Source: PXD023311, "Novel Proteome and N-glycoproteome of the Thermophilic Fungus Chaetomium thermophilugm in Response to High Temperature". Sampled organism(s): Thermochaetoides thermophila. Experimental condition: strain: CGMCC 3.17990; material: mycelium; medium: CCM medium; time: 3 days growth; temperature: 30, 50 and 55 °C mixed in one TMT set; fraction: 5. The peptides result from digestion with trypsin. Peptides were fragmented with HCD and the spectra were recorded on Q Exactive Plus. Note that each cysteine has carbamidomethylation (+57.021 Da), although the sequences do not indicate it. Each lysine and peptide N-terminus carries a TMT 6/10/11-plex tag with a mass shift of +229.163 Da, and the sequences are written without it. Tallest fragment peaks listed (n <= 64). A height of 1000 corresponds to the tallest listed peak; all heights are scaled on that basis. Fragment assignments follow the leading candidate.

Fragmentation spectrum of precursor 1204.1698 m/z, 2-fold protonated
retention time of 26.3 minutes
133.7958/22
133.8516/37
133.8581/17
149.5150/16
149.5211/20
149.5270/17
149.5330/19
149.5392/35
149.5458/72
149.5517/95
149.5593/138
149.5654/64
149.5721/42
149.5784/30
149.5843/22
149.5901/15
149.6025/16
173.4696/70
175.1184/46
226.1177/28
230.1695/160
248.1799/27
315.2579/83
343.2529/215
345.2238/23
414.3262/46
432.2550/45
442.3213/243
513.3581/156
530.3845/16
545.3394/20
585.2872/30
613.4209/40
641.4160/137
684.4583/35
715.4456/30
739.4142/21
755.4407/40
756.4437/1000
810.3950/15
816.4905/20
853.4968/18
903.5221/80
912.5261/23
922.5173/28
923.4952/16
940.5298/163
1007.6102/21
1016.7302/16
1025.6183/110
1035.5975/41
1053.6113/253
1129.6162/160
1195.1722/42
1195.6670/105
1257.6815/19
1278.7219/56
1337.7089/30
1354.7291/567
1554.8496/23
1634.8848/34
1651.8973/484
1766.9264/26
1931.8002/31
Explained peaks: 756.4437: b5, 1354.7291: y13, 1651.8973: y16, 1053.6113: b8, 442.3213: b2, 343.2529: b1, 940.5298: b7, 1129.6162: y11, 230.1695: intact tag, 513.3581: b3, 641.4160: b4, 1025.6183: a8, 1195.6670: parent-17^2, 315.2579: a1, 903.5221: y9, 1278.7219: b10, 175.1184: y1, 414.3262: a2, 432.2550: y4, 1195.1722: parent-18^2, 1035.5975: b8-18, 613.4209: a4, 1634.8848: y16-17, 1337.7089: y13-17, 715.4456: y7, 585.2872: internal-PESTAV, 226.1177: internal-PQ, 922.5173: b7-18, 1766.9264: y17, 345.2238: y3, 1554.8496: y15, 739.4142: b5-17, 545.3394: y5, 816.4905: y8, 1257.6815: y12, 853.4968: b6, 923.4952: b7-17
Hits:
1. LVAQDPSIPQPESTAVISGIR, probability 99%
Modified residues: only the fixed ones
Cleavages seen: 17 of 20
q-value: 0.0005
Organism: Chaetomium thermophilum
Residues whose order the peaks leave open: P11-E12, A15-V16, G19-I20